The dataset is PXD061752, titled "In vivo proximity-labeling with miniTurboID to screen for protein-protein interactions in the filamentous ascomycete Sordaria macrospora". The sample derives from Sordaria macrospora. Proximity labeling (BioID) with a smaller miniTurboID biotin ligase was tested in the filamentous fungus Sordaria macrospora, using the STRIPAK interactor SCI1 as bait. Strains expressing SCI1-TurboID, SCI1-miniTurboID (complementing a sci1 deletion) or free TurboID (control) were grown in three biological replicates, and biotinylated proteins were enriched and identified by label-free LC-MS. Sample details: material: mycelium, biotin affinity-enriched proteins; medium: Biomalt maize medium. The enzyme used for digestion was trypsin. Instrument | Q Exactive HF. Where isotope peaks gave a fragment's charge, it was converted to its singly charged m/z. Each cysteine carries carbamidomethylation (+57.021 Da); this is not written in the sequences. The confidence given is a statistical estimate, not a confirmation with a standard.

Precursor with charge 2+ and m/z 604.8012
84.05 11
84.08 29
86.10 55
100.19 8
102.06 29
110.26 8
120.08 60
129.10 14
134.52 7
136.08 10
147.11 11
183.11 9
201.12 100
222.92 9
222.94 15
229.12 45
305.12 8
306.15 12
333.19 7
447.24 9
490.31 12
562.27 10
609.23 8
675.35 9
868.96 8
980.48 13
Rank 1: VETGFIDNWK
Posterior probability: 99%
Modifications: none; Chemical formula: C56H81N13O17; Theoretical neutral mass: 1207.5873 Da; Bond coverage: 6 of 9; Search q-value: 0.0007; Termini: one end was not made by the enzyme; Order not shown by the fragments: V1-E2, T3-F5
Annotated peaks: 147.11 y1, 333.19 y2, 447.24 y3, 562.27 y4, 675.35 y5, 229.12 b2, 129.10 y1-H2O, 201.12 a2, 306.15 int. TGF, 84.05 imm(E-H2O), 84.08 imm(K-NH3), 86.10 imm(L/I), 102.06 imm(E), 120.08 imm(F)